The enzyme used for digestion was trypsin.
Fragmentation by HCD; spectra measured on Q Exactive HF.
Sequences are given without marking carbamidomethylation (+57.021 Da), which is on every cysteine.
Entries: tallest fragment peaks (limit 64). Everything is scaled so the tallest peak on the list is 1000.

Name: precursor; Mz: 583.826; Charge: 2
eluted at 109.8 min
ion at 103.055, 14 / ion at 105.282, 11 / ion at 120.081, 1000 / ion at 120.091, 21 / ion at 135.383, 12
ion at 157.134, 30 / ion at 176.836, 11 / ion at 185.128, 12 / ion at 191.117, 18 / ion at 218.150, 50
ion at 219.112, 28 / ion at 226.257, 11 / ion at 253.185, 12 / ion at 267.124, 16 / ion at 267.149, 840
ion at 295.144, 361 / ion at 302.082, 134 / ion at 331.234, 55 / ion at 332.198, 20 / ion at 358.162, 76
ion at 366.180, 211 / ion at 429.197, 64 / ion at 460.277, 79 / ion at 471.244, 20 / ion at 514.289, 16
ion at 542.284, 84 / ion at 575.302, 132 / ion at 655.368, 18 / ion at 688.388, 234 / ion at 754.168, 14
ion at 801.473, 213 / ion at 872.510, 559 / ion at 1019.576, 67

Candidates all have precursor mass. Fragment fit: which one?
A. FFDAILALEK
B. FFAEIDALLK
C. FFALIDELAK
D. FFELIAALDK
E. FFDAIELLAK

C: FFALIDELAK. Count of matched b and y ions: 4 for A, 5 for B, 10 for C, 3 for D and 5 for E.

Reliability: confident, 99%
Fragment annotation:
ion	m/z
imm F	120.081
internal AL-CO	157.134
internal AL	185.128
internal FA-CO	191.117
y2	218.150
internal FA	219.112
a2	267.149
b2	295.144
y3	331.234
internal FAL	332.198
internal IDE	358.162
b3	366.180
internal DELA	429.197
y4	460.277
internal LIDE	471.244
y5	575.302
y6	688.388
y7	801.473
y8	872.510
y9	1019.576